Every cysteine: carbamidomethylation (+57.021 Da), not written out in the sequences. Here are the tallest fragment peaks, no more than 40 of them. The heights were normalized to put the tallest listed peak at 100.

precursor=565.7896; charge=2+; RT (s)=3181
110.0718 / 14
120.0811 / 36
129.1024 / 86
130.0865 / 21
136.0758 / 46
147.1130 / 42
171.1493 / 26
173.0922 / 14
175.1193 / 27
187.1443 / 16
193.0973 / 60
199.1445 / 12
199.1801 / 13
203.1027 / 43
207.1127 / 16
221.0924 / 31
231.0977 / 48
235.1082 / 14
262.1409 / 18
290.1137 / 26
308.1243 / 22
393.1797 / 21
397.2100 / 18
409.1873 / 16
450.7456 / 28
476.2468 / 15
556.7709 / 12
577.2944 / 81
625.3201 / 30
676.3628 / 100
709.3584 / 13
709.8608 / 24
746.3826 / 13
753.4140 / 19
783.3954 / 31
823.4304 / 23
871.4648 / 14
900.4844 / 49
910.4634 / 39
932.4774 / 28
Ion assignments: 120.08 = immonium F, 129.10 = y1-H2O, 130.09 = y1-NH3, 136.08 = immonium Y, 147.11 = y1, 203.10 = a2, 231.10 = b2, 397.21 = y3, 450.75 = y7^2, 625.32 = y5, 753.41 = y6, 900.48 = y7
Ranking:
  TEFKLDSYK - 0.99
Modified residues: none | Calculated mass: 1129.5655 Da | Precursor error: -0.8 ppm | Backbone bonds with an ion: 5 of 8 | Source protein: Collagen alpha-1(XIV) chain (Col14a1, Q80X19) | Position in protein: 1084-1092 | Taxon: Mus musculus | Precursor neutral mass: 1129.565 Da | Residues whose order the peaks leave open: T1-E2, L5-D6, S7-Y8
Probable co-eluting peptide: GYSFVTTAER (2+), giving 175.12 = y1, 221.09 = b2, 308.12 = b3, 476.25 = y4, 577.29 = y5, 676.36 = y6, 823.43 = y7, 910.46 = y8

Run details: Sample source (organism): Mus musculus. Proteolysis: trypsin. Note that the data were acquired on Q Exactive HF-X with HCD fragmentation.